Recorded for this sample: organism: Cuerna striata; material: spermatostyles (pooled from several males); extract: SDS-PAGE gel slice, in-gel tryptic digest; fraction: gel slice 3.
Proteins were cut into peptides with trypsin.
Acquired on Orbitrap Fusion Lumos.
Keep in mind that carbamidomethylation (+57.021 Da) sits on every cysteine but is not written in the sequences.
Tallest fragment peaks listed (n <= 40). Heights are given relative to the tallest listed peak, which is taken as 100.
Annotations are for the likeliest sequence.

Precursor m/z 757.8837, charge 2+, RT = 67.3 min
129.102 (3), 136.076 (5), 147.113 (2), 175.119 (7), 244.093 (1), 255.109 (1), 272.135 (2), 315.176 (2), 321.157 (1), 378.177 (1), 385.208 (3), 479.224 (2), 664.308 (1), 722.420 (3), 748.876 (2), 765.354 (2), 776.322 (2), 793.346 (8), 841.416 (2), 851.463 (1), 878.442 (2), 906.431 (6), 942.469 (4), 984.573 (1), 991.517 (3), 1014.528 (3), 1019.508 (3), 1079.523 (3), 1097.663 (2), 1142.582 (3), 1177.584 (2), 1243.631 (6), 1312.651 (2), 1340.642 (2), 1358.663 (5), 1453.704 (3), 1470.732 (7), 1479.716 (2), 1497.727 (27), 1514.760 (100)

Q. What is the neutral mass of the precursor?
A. First m/z − 1.00728, then × 2: 1513.753 Da.

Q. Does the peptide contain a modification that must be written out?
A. The answer is no.

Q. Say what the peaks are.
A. prec = 1514.760, b7 = 793.346, y1 = 175.119, b8 = 906.431, y11 = 1243.631, y12 = 1358.663, Y immonium = 136.076, b9 = 1019.508, y6 = 722.420, a9 = 991.517, y10 = 1142.582, y8 = 1014.528, b11 = 1177.584, b12 = 1340.642, a12 = 1312.651, prec-H2O 2+ = 748.876, y4-NH3 = 479.224, a7 = 765.354, b7-NH3 = 776.322, b2 = 272.135, a8 = 878.442, y7 = 851.463, y2-NH3 = 321.157, y3-NH3 = 378.177, b2-NH3 = 255.109, b6 = 664.308

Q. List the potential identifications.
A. RDTGAYELITGYR - firm

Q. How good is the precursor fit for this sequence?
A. theoretical_mz=757.8835; error=+0.2 ppm.

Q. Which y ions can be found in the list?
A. y1, y6, y7, y8, y10, y11 and y12.

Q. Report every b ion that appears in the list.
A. b2, b6, b7, b8, b9, b11 and b12.